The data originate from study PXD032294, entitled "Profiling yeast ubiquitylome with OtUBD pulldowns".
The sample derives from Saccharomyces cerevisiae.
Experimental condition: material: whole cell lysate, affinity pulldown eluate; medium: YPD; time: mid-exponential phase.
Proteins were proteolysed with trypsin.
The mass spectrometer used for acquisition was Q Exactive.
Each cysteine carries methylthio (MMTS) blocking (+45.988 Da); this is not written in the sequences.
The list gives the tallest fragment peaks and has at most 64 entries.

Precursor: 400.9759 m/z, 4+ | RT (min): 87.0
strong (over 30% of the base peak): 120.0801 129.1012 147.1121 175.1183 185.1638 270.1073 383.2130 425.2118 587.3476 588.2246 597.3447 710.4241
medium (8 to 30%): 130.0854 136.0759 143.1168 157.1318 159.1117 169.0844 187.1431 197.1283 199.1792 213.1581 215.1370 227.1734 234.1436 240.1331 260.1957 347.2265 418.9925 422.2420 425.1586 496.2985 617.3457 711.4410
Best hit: KEFQGSTILTIAHR
Confidence: fairly high, 90%
Alternative assignments: none found
Chemical formula: C71H117N21O21
Error: +0.8 ppm
Matched intensity: 35%
Bonds covered: 5 of 13
Annotated peaks:
- y1, 175.12
- y5, 597.34
- F immonium, 120.08
- y3, 383.21
- y6, 710.42
- y4, 496.30
- b2-18, 240.13